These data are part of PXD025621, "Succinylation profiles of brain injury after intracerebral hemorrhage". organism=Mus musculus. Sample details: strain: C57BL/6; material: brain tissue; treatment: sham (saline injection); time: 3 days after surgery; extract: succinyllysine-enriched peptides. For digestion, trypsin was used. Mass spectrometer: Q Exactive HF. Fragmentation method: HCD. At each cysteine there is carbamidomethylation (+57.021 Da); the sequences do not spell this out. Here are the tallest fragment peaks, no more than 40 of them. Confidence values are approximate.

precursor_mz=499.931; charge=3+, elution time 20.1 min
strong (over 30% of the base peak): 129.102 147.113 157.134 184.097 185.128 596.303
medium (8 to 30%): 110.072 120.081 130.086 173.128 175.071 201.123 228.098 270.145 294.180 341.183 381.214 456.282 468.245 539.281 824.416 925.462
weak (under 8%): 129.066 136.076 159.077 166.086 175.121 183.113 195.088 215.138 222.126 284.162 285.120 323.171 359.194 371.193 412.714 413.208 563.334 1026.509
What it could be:
* LASSLTTK(+100.02)GASSFK	0.99
PTMs: succinylation on K8 | Calculated monoisotopic mass: 1496.7722 Da | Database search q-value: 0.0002 | From protein: Cytochrome b-c1 complex subunit 2, mitochondrial (Uqcrc2, Q9DB77)
Peak annotations: imm F 120.08 | int. GA 129.07 | y1-18 129.10 | y1-17 130.09 | y1 147.11 | a2 157.13 | int. AS 159.08 | int. SL-28 173.13 | int. SS 175.07 | int. SL-18 183.11 | b2 185.13 | int. SL 201.12 | int. LT 215.14 | y5^2 270.15 | y2 294.18 | b4-18 341.18 | b4 359.19 | y3 381.21 | y7^2 412.71 | y4 468.25 | y5 539.28 | y6 596.30 | y7 824.42 | y8 925.46 | y9 1026.51